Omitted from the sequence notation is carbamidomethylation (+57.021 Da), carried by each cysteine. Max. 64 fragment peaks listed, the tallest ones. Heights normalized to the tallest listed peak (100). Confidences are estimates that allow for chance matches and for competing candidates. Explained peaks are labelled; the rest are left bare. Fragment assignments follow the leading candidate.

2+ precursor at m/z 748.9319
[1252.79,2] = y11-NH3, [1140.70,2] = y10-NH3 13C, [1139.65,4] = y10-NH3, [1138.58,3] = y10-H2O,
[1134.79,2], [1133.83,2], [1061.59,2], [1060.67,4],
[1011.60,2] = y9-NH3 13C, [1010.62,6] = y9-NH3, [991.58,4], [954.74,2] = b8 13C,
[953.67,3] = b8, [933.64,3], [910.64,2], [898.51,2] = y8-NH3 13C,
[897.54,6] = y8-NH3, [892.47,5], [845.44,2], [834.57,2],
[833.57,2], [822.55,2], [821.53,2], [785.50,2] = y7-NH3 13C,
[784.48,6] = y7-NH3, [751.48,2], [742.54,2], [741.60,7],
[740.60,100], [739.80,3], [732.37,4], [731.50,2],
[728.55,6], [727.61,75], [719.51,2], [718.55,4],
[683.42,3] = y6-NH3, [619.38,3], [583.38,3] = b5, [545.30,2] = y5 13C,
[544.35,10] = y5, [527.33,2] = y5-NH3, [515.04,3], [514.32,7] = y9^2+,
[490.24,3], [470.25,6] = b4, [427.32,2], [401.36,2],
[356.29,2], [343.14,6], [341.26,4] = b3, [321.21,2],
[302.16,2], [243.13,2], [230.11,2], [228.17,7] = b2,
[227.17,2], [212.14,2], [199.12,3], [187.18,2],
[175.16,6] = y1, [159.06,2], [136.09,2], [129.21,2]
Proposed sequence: [Carbamyl]-ALLELLTRPGNTR
P(correct): 85%
Runners-up: something unlisted (15%)
PTMs: carbamylation on the N-terminus
Elemental formula: C64H113N21O20
Calculated monoisotopic mass: 1495.8471 Da
Cleavages seen: 6 of 12
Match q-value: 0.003
Source protein: ArfGAP with dual PH domains 1 (Adap1, E9PY16)
Protein positions: 8-20
Precursor neutral mass: 1495.849 Da
Stretches of unproven order: A1-L2, L6-R8, P9-T12

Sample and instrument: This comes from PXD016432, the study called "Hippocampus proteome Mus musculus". Species sampled: Mus musculus. The proteins had been digested by trypsin. Acquisition details: instrument Orbitrap Fusion ETD, fragmentation HCD. Fragment m/z values are accurate only to about 0.5.